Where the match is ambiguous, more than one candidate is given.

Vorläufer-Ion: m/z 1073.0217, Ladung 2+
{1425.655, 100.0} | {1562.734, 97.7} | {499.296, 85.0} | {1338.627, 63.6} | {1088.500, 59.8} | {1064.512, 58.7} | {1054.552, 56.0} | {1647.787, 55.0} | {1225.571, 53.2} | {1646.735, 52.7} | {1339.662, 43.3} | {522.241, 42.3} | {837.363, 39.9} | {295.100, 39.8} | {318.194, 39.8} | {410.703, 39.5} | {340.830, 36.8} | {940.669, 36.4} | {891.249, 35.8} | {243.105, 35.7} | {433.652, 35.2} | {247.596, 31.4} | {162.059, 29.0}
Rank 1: LVNQQHSLHC[Carbamidomethyl]QWDQPVR 0.90
Modified residues: carbamidomethylation on C10
Formula: C92H141N31O27S
Precursor mass error: -2.1 ppm
Intensity explained: 52%
Cleavages seen: 6 of 16
Observed mass: 2144.029 Da
Fragment assignments:
- y4, 499.296
- y8, 1088.500
- y9, 1225.571
- y10, 1338.627
- y11, 1425.655
- y12, 1562.734
- b13, 1646.735
- y13-NH3++, 837.363
- parent-NH3++, 1064.512

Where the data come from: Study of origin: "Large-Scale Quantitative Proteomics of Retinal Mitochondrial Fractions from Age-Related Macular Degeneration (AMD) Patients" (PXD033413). Sampled organism(s): Homo sapiens. Sample details: material: retinal pigment epithelium, organelle-enriched fraction; clinical group: no AMD (Minnesota Grading System stage 1). Protease for the digest: trypsin. Acquisition instrument: Orbitrap Fusion Lumos.